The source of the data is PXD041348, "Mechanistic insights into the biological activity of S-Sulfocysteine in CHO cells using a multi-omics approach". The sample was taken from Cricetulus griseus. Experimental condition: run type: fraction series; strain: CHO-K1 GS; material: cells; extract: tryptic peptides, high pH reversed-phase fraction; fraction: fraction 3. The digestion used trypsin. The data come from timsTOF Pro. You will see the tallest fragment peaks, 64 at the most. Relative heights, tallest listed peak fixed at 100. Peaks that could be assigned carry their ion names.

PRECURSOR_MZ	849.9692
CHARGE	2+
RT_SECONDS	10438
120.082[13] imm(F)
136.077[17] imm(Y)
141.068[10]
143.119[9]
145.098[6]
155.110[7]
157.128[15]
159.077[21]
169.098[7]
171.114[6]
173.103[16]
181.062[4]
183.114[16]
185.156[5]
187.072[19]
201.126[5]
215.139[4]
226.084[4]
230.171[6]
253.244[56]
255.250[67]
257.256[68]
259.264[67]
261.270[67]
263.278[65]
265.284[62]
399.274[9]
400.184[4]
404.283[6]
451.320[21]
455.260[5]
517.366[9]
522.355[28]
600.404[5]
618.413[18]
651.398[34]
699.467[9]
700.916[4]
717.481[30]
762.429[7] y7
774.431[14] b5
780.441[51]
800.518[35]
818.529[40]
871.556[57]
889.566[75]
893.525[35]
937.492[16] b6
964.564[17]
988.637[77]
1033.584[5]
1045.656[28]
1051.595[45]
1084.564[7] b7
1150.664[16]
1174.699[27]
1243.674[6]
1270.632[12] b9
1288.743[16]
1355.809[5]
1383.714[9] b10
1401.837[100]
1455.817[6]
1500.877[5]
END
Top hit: (tmtpro)-LGPSDYFGEIALL
Certainty: weak, 55%
Neutral mass: 1697.924 Da